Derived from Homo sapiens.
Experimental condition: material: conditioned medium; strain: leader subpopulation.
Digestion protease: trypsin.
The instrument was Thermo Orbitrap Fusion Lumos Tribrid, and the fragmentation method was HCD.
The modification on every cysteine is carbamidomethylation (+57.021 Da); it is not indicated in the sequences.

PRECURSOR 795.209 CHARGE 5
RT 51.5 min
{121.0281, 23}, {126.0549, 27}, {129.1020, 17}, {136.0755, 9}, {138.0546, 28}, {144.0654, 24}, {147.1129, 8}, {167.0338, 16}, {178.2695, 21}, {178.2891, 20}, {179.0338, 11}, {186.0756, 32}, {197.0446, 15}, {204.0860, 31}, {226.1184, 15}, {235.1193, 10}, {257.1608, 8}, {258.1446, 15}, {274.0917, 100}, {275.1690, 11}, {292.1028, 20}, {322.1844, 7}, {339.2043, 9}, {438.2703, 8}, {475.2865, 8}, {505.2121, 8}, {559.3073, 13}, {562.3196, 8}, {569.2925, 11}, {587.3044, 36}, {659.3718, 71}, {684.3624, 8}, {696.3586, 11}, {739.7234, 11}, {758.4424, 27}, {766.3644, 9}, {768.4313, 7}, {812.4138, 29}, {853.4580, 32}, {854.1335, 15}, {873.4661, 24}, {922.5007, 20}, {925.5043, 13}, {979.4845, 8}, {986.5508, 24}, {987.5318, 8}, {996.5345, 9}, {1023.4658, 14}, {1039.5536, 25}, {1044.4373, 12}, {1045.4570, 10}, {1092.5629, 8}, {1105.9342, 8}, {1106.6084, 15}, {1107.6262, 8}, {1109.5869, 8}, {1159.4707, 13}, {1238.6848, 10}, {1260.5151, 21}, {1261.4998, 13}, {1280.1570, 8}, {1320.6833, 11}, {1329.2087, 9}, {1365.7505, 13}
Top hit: KTDELPQLVTLPHPNLHGPEILDVPSTVQK + O-linked sugar of composition HexNAc1Hex1NeuAc1 (+656.228 Da) (site open) - fairly confident
Identified fragments: y1-18 at 129.10, HexNAc fragment oxonium at 138.05, HexNAc fragment oxonium at 144.07, y1 at 147.11, HexNAc-H2O oxonium at 186.08, HexNAc oxonium at 204.09, PQ internal at 226.12, PH internal at 235.12, y2-18 at 257.16, y2-17 at 258.14, NeuAc-H2O oxonium at 274.09, y2 at 275.17, NeuAc oxonium at 292.10, LPQ internal at 339.20, PQLV internal at 438.27, y4 at 475.29, a5 at 559.31, y5 at 562.32, b5-18 at 569.29, b5 at 587.30, y6 at 659.37, b6 at 684.36, PHPNLH internal at 696.36, b20^3+ at 739.72, y7 at 758.44, b7 at 812.41, b23^3+ at 853.46, y8 at 873.47, y17^2+ at 922.50, b8 at 925.50, y9 at 986.55, b18-17^2+ at 987.53, y19^2+ at 1039.55, Y0^3+ at 1105.93, b11 at 1238.68, b24^2+ at 1329.21